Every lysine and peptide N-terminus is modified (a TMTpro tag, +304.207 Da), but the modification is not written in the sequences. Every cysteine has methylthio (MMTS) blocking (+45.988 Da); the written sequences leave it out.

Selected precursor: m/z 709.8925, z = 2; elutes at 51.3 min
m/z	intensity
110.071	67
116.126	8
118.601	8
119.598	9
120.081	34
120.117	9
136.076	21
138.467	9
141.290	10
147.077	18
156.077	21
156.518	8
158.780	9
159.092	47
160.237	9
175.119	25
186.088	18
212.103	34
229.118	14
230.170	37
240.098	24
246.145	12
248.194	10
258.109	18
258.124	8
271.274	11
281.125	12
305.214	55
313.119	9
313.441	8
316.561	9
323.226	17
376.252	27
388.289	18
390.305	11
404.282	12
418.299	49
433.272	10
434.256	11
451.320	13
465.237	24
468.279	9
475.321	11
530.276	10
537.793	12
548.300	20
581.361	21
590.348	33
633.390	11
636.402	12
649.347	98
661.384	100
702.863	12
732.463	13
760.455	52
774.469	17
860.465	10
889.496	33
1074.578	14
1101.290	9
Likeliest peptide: LGDAVEQGVIN
How sure: very strong, 99%
PTMs: only the fixed ones
Chemical formula: C55[13C]7H104N14[15N]2O21
Calculated monoisotopic mass: 1417.7737 Da
Matched intensity: 32%
Bond coverage: 8 of 10
Neutral mass: 1417.770 Da
Order not shown by the fragments: Q7-G8, I10-N11
Annotated peaks: 246.145 = y2 +IN, 418.299 = b1 +L, 475.321 = b2 +G, 590.348 = b3 +D, 661.384 = b4 +A, 760.455 = b5 +V, 889.496 = b6 +E, 1074.578 = b8 +QG, 229.118 = y2-NH3, 390.305 = a1, 633.390 = a4, 732.463 = a5, 305.214 = cleaved tag

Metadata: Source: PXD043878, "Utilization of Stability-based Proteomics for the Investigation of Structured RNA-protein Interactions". The biological material was derived from Homo sapiens. Experimental condition: strain: LNCaP; material: nuclear lysate. Proteolysis: trypsin. Instrument = Orbitrap Exploris 480; fragmentation = HCD.